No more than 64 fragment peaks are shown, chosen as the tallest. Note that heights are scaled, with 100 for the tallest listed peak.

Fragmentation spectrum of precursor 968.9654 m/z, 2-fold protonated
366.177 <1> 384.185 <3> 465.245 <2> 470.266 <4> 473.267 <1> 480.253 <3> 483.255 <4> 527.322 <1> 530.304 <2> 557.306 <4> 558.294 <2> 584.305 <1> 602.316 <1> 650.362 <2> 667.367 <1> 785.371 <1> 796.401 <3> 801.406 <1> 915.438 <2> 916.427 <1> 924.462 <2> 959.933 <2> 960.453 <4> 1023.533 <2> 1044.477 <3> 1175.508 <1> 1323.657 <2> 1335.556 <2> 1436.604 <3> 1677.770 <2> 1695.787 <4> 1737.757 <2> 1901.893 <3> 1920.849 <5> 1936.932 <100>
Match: IQNQWDEVQEHLQNR (prob. 0.90)
Modified residues: none; Chemical formula: C82H125N27O28; Precursor error: -1.3 ppm; Intensity explained: 69%; Bond coverage: 7 of 14; Protein match: Dystrophin (DMD, P11532); Protein's organism: Homo sapiens
Fragment assignments: 530.30 = y4 | 667.37 = y5 | 785.37 = b6 | 796.40 = y6 | 924.46 = y7 | 960.45 = prec-17^2 | 1023.53 = y8 | 1677.77 = y13-18 | 1695.79 = y13 | 1936.93 = prec

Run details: The sample was obtained from Homo sapiens. Peptides were generated by digestion with trypsin. Measurements were performed with timsTOF Pro as the instrument. These are deconvoluted peaks, so an ion of higher charge, the precursor included, can appear at its 1+ m/z.